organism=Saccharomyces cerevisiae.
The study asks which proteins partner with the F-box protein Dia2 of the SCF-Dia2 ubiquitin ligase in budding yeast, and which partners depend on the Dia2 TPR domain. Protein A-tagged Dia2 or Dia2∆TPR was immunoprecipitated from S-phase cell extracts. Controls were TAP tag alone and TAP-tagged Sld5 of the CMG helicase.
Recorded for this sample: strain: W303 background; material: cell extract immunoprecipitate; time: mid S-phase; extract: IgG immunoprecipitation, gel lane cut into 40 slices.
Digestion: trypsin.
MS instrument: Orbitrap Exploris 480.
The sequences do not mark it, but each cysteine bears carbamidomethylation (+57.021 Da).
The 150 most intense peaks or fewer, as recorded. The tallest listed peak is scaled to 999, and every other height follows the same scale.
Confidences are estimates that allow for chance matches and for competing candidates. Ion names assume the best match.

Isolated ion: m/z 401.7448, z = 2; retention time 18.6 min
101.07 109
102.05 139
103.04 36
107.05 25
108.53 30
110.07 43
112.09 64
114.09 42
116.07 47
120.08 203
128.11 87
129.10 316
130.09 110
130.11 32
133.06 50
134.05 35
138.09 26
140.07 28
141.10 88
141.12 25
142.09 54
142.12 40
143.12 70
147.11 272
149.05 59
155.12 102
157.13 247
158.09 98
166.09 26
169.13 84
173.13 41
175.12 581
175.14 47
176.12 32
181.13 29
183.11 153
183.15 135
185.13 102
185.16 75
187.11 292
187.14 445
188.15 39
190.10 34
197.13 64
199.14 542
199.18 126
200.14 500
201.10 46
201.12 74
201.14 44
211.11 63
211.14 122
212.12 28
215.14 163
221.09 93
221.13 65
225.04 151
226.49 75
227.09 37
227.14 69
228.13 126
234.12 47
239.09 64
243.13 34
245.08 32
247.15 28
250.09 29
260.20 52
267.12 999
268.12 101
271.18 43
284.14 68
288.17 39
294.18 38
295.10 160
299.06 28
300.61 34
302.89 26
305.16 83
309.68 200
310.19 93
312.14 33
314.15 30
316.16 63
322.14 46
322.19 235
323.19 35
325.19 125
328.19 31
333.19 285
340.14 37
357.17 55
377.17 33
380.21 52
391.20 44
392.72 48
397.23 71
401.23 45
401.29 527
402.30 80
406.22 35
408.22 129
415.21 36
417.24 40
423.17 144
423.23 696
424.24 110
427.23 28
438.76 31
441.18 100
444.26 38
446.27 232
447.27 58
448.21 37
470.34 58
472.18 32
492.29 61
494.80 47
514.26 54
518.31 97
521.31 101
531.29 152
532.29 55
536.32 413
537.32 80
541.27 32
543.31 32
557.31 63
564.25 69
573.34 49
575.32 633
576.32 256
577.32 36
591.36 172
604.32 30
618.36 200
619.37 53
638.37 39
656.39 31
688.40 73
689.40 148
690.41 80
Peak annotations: 129.10 y1-H2O+, 147.11 y1+, 157.13 a2+, 120.08 immonium F, 309.68 y5++, 618.36 y5+, 689.40 y6+, 408.22 y3+, 130.09 y1-NH3+, 185.13 b2+, 521.31 y4+, 310.19 y5++ isotope, 690.41 y6+ isotope, 619.37 y5+ isotope, 391.20 y3-NH3+, 638.37 b6-H2O+, 294.18 y2+, 130.11 y1-H2O+ isotope, 656.39 b6+
Plausible peptides:
- LAPINFK (fairly high)
Formula: C39H63N9O9 | Precursor error: +0.2 ppm | Share of listed intensity explained: 15% | Cleavages seen: 6 of 6 | Protein: Protein DIA2 (DIA2, Q08496) | Species: Saccharomyces cerevisiae | Termini: one end was not made by the enzyme | Residues the ladder does not order: none